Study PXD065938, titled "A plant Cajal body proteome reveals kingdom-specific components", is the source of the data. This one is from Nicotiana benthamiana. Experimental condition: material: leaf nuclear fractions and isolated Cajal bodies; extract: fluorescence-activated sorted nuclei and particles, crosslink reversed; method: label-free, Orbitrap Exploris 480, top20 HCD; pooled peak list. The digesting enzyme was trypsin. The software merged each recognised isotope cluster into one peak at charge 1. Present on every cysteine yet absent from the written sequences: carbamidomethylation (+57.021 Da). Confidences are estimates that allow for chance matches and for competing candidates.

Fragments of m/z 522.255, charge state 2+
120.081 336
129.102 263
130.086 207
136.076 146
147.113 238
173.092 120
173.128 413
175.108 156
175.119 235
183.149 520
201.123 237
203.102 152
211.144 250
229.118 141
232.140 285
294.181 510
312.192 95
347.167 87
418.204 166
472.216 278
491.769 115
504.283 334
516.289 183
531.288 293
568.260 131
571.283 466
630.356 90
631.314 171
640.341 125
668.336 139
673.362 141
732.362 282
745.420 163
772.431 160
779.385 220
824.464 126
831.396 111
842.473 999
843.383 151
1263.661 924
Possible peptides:
* TVFQVM[Oxidation]M[Oxidation]R, good
PTMs: oxidation on M6 and oxidation on M7; Monoisotopic mass: 1042.4940 Da; Intensity explained: 17%; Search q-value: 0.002
Peak identities: 173.13 a2 | 120.08 F immonium | 201.12 b2 | 175.12 y1 | 779.39 y6-CH4SO | 843.38 y6 | 568.26 y4